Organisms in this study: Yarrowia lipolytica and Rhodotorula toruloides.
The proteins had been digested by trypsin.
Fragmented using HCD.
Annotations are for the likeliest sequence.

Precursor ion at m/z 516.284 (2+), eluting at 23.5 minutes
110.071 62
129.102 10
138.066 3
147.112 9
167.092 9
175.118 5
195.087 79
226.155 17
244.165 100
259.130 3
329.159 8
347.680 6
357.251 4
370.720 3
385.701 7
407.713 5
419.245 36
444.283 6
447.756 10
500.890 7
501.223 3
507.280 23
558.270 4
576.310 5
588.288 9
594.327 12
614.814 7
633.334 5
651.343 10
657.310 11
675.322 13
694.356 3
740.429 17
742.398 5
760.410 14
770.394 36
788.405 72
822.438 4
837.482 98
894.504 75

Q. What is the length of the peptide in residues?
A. Residue count: 10.

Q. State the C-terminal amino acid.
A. K = lysine.

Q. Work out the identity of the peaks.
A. y1 at 147.112; y2 at 244.165; y3 at 357.251; y4 at 444.283; y7 at 740.429; y7^2 at 370.720; y8 at 837.482; y8^2 at 419.245; y9 at 894.504; y9^2 at 447.756; b2 at 195.087; b5^2 at 259.130; b6 at 588.288; b7 at 675.322; b8 at 788.405; y1-H2O at 129.102; y2-H2O at 226.155; b7-H2O at 657.310; b7-H2O^2 at 329.159; b8-H2O at 770.394; b8-H2O^2 at 385.701; a2 at 167.092; a8 at 760.410; parent-H2O^2 at 507.280; int PPQASL at 594.327; imm H at 110.071

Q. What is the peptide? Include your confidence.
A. HGPPQASLPK
Confidence in the match: 99%

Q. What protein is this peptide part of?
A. RHTO0S02e01354g1_1 (RHTO0S_02e01354g, A0A061AFQ8, Rhodotorula toruloides), residues 562 to 571; number of other genes with the same peptide: 1.

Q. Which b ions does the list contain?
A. b2, b5, b6, b7 and b8.

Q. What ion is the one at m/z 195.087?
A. The signal at m/z 195.087 corresponds to b2, namely the first 2 residues (HG), charge 1+.

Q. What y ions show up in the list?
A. y1, y2, y3, y4, y7, y8 and y9.